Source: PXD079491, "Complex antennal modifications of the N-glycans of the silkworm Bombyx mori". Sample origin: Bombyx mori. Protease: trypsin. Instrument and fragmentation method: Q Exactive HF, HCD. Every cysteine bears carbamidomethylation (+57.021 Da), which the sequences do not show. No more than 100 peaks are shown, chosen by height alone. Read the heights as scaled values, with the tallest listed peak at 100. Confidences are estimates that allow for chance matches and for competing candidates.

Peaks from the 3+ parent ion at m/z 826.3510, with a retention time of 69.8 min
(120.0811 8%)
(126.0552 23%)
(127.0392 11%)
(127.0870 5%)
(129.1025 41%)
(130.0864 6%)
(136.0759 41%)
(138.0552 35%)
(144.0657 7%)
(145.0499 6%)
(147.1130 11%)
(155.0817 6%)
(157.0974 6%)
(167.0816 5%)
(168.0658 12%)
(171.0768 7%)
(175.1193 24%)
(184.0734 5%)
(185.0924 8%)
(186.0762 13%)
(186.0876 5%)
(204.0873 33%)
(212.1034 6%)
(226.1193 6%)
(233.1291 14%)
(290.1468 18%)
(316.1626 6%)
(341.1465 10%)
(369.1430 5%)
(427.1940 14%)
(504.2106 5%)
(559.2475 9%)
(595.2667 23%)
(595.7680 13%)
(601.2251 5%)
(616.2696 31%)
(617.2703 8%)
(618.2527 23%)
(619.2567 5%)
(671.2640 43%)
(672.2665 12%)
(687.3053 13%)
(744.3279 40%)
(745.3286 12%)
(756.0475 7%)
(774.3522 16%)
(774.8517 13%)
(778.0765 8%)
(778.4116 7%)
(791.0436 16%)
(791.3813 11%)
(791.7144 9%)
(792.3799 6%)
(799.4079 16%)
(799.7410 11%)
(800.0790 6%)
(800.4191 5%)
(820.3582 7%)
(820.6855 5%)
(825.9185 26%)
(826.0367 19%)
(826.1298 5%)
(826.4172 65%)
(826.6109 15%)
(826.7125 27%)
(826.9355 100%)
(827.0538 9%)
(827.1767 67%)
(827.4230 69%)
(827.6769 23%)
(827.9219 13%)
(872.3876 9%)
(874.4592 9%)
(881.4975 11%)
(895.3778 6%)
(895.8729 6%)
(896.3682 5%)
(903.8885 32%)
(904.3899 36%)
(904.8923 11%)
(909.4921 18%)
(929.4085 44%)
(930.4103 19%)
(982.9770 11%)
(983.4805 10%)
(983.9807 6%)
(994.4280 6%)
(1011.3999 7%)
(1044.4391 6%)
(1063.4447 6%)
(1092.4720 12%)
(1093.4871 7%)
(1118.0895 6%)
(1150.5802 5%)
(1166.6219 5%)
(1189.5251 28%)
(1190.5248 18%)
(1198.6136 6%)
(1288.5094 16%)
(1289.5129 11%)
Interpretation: EDPSGGQPGGEYNPYGQGAGGPDDR
Conf.: 99%
Mods: none | Calculated monoisotopic mass: 2476.0163 Da | Mass error: +6.0 ppm | Matched intensity: 41% | Backbone bonds with an ion: 12 of 24 | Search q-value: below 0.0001 | Measured neutral mass: 2476.031 Da
Identified fragments:
127.0870  internal PG-CO
136.0759  imm. Y
155.0817  internal PG
157.0974  internal PS-CO
167.0816  internal PS-H2O
175.1193  y1
185.0924  internal PS
186.0876  internal GQ
212.1034  internal NP
226.1193  internal QP
290.1468  y2
341.1465  internal PGGE
427.1940  internal PSGGQ
504.2106  internal EYNP
559.2475  y5
595.2667  y12(2+)
595.7680  y12(2+) M+1
616.2696  y6
617.2703  y6 M+1
618.2527  internal PGGEYN
619.2567  internal PGGEYN M+1
671.2640  b7
672.2665  b7 M+1
687.3053  y7
744.3279  y8
745.3286  y8 M+1
872.3876  y9
895.3778  y18-NH3(2+)
895.8729  y18-NH3(2+) M+1
896.3682  y18-NH3(2+) M+2
903.8885  y18(2+)
904.3899  y18(2+) M+1
904.8923  y18(2+) M+2
929.4085  y10
930.4103  y10 M+1
1011.3999  b11
1092.4720  y11
1189.5251  y12
1190.5248  y12 M+1
1288.5094  b13
1289.5129  b13 M+1